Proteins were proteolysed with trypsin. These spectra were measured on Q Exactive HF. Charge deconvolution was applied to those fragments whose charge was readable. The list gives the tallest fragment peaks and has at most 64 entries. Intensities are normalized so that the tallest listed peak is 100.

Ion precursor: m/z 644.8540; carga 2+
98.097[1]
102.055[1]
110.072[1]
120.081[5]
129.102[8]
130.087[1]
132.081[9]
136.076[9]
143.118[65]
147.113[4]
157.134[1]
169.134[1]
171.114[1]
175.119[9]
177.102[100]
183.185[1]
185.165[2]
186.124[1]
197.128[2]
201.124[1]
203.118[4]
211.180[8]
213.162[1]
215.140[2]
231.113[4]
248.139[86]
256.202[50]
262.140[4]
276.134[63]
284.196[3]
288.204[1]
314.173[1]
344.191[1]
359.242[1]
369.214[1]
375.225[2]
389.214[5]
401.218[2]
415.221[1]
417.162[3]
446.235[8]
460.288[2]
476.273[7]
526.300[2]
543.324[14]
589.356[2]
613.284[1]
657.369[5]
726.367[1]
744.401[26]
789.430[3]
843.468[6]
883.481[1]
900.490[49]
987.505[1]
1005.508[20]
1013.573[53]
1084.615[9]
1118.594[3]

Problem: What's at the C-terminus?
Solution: The residue is arginine (R).

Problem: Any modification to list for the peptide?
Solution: Yes. On the peptide: carbamidomethylation on the N-terminus.

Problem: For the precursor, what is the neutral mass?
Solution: It comes to 1287.693 Da, via (m/z − 1.00728) × 2.

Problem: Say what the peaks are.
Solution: 177.102 -> a1; 248.139 -> a2; 143.118 -> internal-LG-CO; 276.134 -> b2; 1013.573 -> y10; 900.490 -> y9; 744.401 -> y7; 543.324 -> y5; 175.119 -> y1; 1084.615 -> y11; 446.235 -> b4; 843.468 -> y8; 389.214 -> b3; 120.081 -> imm(F); 657.369 -> y6; 526.300 -> y5-NH3; 171.114 -> internal-LG; 288.204 -> y2; 369.214 -> internal-PSAL; 359.242 -> y3

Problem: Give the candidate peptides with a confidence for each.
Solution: (+57.02)-FALGVSNPSALR (85%)

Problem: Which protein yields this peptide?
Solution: Cell division control protein 48 (BJF96_g9658, A0A2J8CQ02), residues 469 to 480.